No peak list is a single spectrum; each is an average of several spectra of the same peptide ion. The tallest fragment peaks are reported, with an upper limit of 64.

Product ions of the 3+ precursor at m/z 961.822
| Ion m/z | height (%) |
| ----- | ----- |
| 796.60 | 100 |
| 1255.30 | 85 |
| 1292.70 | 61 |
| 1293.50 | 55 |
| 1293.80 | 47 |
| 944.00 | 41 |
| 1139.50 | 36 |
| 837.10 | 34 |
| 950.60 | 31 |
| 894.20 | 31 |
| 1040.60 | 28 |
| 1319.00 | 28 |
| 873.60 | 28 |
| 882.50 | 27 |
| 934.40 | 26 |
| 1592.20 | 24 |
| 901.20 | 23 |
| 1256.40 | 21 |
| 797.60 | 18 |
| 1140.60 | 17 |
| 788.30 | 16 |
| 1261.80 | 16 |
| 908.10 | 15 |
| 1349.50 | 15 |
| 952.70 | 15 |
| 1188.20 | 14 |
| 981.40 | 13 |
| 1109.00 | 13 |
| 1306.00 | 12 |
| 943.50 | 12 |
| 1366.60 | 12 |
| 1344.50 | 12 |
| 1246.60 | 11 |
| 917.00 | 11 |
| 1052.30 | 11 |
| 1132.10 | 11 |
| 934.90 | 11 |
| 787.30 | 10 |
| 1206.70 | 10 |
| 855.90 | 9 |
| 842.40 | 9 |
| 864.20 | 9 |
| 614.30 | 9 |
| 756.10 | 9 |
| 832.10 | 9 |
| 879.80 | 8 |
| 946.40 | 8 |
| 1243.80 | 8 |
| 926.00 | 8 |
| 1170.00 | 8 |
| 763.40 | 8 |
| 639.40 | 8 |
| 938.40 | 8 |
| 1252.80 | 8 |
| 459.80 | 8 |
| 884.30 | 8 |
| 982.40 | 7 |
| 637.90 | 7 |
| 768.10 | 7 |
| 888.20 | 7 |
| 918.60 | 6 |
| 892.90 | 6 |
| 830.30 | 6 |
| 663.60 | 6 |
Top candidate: VSSTPPVHPPPPVPQNLSAVNEEFDTK
Match probability: 99%
Molecular formula: C129H199N33O42
Theoretical neutral mass: 2882.4450 Da
Backbone bonds with an ion: 13 of 26
Protein match: Vesicle-associated membrane protein-associated protein scs2 (scs2, O60119)
Taxon: Schizosaccharomyces pombe
Order not shown by the fragments: V1-S2, P6-V7, H8-V13, P14-Q15, N16-L17, N21-E22, E23-D25, T26-K27
Peak assignments: b(13)-H2O 2+ at 637.90 | y(5) at 639.40 | y(14) 2+ at 796.60 | y(23) 3+ or y(15)-H2O 2+ at 837.10 | b(17)-H2O 2+ at 864.20 | y(7) at 882.50 | y(16) 2+ or y(25)-H2O 3+ at 894.20 | y(8) at 981.40 | y(8) isotope at 982.40 | y(9) at 1052.30 | y(20) 2+ at 1109.00 | y(10) at 1139.50 | y(10) isotope at 1140.60 | y(22) 2+ at 1206.70 | y(23) 2+ at 1255.30 | b(13) at 1292.70 | b(13) isotope at 1293.50 | y(24) 2+ at 1306.00 | b(25) 2+ at 1319.00 | y(25) 2+ at 1349.50 | y(12) at 1366.60

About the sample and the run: The sample was sourced from Schizosaccharomyces pombe. These are CID spectra. Fragments were measured at unit resolution, so match them within 0.5 m/z.